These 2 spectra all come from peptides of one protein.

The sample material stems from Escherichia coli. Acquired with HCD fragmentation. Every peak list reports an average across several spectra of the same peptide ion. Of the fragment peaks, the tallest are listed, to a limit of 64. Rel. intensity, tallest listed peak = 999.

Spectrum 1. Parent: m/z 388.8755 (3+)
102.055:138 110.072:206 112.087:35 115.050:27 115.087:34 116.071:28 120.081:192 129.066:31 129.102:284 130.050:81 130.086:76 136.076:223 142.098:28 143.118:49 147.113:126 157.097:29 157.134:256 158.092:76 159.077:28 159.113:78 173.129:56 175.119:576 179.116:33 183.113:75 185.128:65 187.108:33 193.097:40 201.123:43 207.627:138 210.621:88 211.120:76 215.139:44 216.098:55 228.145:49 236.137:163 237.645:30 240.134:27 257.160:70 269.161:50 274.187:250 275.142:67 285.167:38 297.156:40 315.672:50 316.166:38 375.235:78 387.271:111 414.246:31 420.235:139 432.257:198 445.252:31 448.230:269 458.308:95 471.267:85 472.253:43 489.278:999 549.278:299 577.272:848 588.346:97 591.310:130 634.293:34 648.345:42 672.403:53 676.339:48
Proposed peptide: ARGYEVGGTVR 0.99
Peak assignments: E immonium 102.06, R-NH3 immonium 112.09, int GG 115.05, int VG-CO 129.10, Y immonium 136.08, int VG 157.10, y1-NH3 158.09, int GT 159.08, int TV-CO 173.13, y1 175.12, y3-H2O++ 179.12, int TV-H2O 183.11, int TV 201.12, y4-H2O++ 207.63, b2-NH3 211.12, int GGT 216.10, b2 228.15, y5-H2O++ 236.14, y2-NH3 257.16, y2 274.19, b3 285.17, y3 375.24, y4-H2O 414.25, a4 420.24, y4 432.26, b4 448.23, y5-H2O 471.27, y5-NH3 472.25, y5 489.28, a5 549.28, b5 577.27, y6 588.35, a6 648.35, b6 676.34

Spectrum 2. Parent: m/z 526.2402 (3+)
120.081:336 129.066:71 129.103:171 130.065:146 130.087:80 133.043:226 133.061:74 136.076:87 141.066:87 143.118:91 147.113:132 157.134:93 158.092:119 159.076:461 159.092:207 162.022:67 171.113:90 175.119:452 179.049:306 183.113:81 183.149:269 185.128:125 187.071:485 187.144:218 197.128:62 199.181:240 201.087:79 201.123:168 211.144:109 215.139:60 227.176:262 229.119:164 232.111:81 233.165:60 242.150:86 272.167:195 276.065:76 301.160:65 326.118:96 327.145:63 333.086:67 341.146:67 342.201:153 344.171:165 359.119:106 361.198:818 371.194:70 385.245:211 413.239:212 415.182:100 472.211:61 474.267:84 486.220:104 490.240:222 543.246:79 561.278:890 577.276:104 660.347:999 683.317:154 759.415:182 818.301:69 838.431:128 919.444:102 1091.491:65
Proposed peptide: DALDAGDC(+57.02)VVAEWR 0.99
Peak assignments: int AG 129.07, C(cam) immonium 133.04, int VA-CO 143.12, int AL-CO 157.13, y1-NH3 158.09, a2 159.08, W immonium 159.09, int VA 171.11, y1 175.12, int AL 185.13, b2 187.07, int AE 201.09, int LD-CO 201.12, int LD 229.12, int DC(+57.02) 276.07, int GDC(+57.02) 333.09, y2-NH3 344.17, int DAGD 359.12, y2 361.20, int ALDA 371.19, b4 415.18, b5 486.22, y3 490.24, b6 543.25, y4 561.28, y5 660.35, y6 759.42, b8 818.30, y7 919.44, y9 1091.49

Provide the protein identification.
2-oxoglutarate dehydrogenase E1 component (sucA, P0AFG3).

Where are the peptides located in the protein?
ARGYEVGGTVR (375-385), DALDAGDCVVAEWR (511-524).

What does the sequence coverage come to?
25 of its 933 residues (3%).